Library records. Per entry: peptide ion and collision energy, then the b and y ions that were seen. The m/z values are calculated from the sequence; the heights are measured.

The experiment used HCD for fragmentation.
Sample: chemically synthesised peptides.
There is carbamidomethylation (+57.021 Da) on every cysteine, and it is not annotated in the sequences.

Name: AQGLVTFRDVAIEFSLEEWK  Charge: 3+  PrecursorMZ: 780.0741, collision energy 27
	147.113=5 y1
	200.103=35 b2
	257.124=23 b3
	333.192=12 y2
	370.208=10 b4
	462.235=6 y3
	469.277=3 b5
	469.735=2 y7++
	494.764=3 b9++
	544.298=8 b10++
	579.817=10 b11++
	590.798=1 y9++
	591.277=11 y4
	636.359=5 b12++
	700.880=5 b13++
	704.361=12 y5
	791.393=18 y6
	811.415=2 y13++
	884.949=8 y14++
	935.473=35 y15++
	938.462=30 y7
	985.007=41 y16++
	988.521=5 b9
	1041.549=10 y17++
	1067.504=28 y8
	1070.060=100 y18++
	1087.589=6 b10
	1158.627=17 b11
	1180.589=11 y9
	1251.626=7 y10
	1271.711=5 b12
	1400.753=2 b13

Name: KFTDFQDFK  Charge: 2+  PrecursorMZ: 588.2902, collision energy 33
	147.113=100 y1
	276.171=19 b2
	294.181=88 y2
	409.208=19 y3
	492.245=12 b4
	537.267=12 y4
	639.314=10 b5
	684.335=38 y5
	799.362=19 y6
	882.399=38 b7
	900.410=81 y7
	1029.468=10 b8
	1047.478=83 y8

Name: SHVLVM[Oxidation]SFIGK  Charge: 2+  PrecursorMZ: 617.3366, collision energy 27
	147.113=6 y1
	204.134=21 y2
	225.098=100 b2
	317.218=5 y3
	324.167=61 b3
	437.251=17 b4
	464.287=3 y4
	536.319=10 b5
	551.319=6 y5
	573.821=15 y10++
	683.354=4 b6
	698.354=12 y6
	770.387=4 b7
	797.423=23 y7
	910.507=57 y8
	917.455=8 b8
	1009.575=55 y9
	1030.539=15 b9
	1087.560=5 b10

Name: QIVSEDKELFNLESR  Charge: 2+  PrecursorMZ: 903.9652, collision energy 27
	242.150=44 b2
	262.151=33 y2
	341.218=22 b3
	618.321=33 y5
	672.320=11 b6
	733.860=44 y12++
	765.389=44 y6
	783.394=100 y13++
	839.936=22 y14++
	878.473=44 y7
	1007.516=56 y8
	1042.542=11 b9
	1135.611=44 y9
	1250.638=44 y10
	1379.680=22 y11
	1466.712=78 y12
	1565.781=44 y13

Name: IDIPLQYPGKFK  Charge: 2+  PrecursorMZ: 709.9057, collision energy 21
	147.113=2 y1
	229.118=10 b2
	294.181=4 y2
	342.202=13 b3
	439.255=3 b4
	539.308=100 y9++
	552.339=2 b5
	576.350=12 y5
	595.850=65 y10++
	653.364=5 y11++
	680.398=4 b6
	739.414=10 y6
	843.461=5 b7
	867.472=6 y7
	980.556=4 y8
	1077.609=45 y9
	1190.693=1 y10
	1272.699=2 b11

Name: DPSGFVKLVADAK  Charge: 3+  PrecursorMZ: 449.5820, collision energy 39
	147.113=42 y1
	213.087=13 b2
	218.150=100 y2
	300.119=4 b3
	333.177=19 y3
	372.734=5 y7++
	404.214=38 y4
	422.269=2 y8++
	495.803=2 y9++
	503.282=33 y5
	504.209=8 b5
	524.313=3 y10++
	567.830=8 y11++
	603.277=4 b6
	616.366=32 y6
	744.461=15 y7
	843.530=5 y8

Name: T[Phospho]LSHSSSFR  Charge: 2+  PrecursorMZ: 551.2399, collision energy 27
	175.119=12 y1
	295.105=4 b2
	322.187=3 y2
	360.675=100 y6++
	404.191=40 y7++
	460.733=19 y8++
	496.251=21 y4
	583.283=49 y5
	720.342=62 y6
	807.374=27 y7
	920.458=5 y8

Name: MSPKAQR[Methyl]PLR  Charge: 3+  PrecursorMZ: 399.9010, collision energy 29
	175.119=6 y1
	219.080=8 b2
	342.219=2 y5++
	377.738=24 y6++
	385.256=4 y3
	441.785=31 y7++
	490.312=100 y8++
	533.828=46 y9++

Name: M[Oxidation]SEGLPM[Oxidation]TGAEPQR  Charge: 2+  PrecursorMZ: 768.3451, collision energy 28
	175.119=3 y1
	235.075=13 b2
	364.117=9 b3
	400.230=22 y3
	421.139=17 b4
	501.737=22 y9++
	529.273=6 y4
	534.223=21 b5
	558.279=2 y10++
	600.310=2 y5
	651.311=2 y12++
	657.331=7 y6
	758.379=7 y7
	905.415=2 y8
	1002.467=100 y9
	1007.417=2 b10
	1115.551=2 y10
	1136.460=4 b11
	1172.573=10 y11
	1301.615=2 y12

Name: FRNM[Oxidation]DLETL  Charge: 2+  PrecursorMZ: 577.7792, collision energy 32
	132.102=34 y1
	233.150=72 y2
	283.131=4 b4++
	304.177=3 b2
	340.645=23 b5++
	397.187=4 b6++
	418.220=2 b3
	461.708=4 b7++
	565.255=6 b4
	680.282=77 b5
	793.366=44 b6
	922.409=100 b7
	1023.456=14 b8

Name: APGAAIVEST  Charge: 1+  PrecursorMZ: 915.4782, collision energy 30
	169.097=10 b2
	226.119=31 b3
	297.156=100 b4
	368.193=65 b5
	481.277=91 b6
	580.345=38 b7
	709.388=26 b8
	796.420=12 b9